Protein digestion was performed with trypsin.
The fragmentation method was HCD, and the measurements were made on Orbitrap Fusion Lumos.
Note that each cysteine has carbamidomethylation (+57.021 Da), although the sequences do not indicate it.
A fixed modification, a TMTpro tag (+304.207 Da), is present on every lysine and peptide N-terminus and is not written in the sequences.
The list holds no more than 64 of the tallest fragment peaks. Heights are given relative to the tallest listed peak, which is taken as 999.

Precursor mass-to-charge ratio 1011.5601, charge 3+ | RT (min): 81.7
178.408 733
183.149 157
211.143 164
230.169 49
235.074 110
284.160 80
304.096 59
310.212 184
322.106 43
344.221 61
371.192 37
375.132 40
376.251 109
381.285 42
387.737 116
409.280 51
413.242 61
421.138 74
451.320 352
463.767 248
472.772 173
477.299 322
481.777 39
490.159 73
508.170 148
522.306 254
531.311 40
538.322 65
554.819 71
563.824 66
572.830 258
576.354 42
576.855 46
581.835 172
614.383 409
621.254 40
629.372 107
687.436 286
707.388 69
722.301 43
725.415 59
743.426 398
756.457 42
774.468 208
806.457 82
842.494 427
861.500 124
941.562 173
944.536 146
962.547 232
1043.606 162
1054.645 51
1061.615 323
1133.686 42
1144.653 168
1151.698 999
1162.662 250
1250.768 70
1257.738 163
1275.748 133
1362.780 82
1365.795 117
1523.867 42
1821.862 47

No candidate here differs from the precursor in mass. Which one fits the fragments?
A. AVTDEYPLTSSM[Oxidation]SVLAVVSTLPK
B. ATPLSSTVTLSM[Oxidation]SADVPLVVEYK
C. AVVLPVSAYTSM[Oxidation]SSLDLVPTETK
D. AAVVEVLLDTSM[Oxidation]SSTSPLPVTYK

The answer is B, ATPLSSTVTLSM[Oxidation]SADVPLVVEYK.

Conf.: 99%
Identified fragments:
ion	m/z
y1+	451.320
y2+	614.383
y3+	743.426
y4+	842.494
y5+	941.562
y6+	1054.645
y7+	1151.698
y7++	576.354
y8+	1250.768
y9+	1365.795
y11+	1523.867
b1+	376.251
b2+	477.299
b4+	687.436
b5+	774.468
b6+	861.500
b7+	962.547
b8+	1061.615
b9+	1162.662
b10+	1275.748
b11+	1362.780
y3-H2O+	725.415
y7-H2O+	1133.686
b5-H2O+	756.457
b7-H2O+	944.536
b8-H2O+	1043.606
b9-H2O+	1144.653
b10-H2O+	1257.738
int(PL-CO)	183.149
int(PL)	211.143
int(SM[Oxidation])	235.074
int(SM[Oxidation]S-H2O)	304.096
int(VPL)	310.212
int(SM[Oxidation]S)	322.106
int(VPLV)	409.280
int(M[Oxidation]SAD)	421.138
int(PLVVE)	538.322
y7++ iso1	576.855